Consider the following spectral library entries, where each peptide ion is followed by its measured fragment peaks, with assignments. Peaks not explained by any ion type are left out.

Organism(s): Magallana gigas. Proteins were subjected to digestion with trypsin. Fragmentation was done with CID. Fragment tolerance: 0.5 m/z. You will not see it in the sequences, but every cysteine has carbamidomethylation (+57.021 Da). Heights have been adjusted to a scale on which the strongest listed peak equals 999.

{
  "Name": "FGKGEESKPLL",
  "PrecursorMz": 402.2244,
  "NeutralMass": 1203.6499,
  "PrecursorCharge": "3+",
  "mz": [132.08, 324.65, 342.03, 390.32, 396.18, 470.35, 519.09, 528.40, 529.41, 537.41, 557.30, 558.31, 648.28],
  "intensity": [51, 86, 131, 110, 380, 51, 63, 144, 643, 999, 139, 39, 34],
  "label": ["y1", "b6^2", "y3", "b4", "precursor-H2O^3", "y4", "b5", "b10-H2O^2", "y10^2", "b10^2", "y5", "y5 isotope", "b6"]
}
Assignment confidence: confident, 99%

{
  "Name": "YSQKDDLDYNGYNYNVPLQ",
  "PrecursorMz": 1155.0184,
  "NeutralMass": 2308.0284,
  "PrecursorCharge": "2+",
  "mz": [357.21, 358.19, 456.44, 847.41, 850.49, 965.42, 966.48, 968.11, 977.02, 1025.54, 1050.60, 1067.35, 1073.49, 1082.12, 1110.35, 1128.47, 1129.46, 1181.52, 1182.50, 1242.51, 1243.53, 1344.63, 1345.56, 1462.47, 1463.65, 1576.77, 1577.61, 1739.62, 1853.77, 1935.76],
  "intensity": [987, 175, 175, 460, 417, 701, 202, 346, 486, 261, 191, 333, 433, 999, 204, 743, 447, 325, 231, 420, 404, 224, 162, 517, 332, 280, 164, 177, 166, 161],
  "label": ["y3", "y3 isotope", "y4", "y7", "b7", "b8", "b8 isotope", "b16-H2O^2", "b16^2", "b17^2", "y9-NH3", "y9", "y18^2", "b18^2", "b9-H2O", "b9", "b9 isotope", "y10", "y10 isotope", "b10", "b10 isotope", "y11", "y11 isotope", "b12", "b12 isotope", "b13", "b13 isotope", "b14", "b15", "b16-NH3"]
}
Assignment confidence: confident, 99%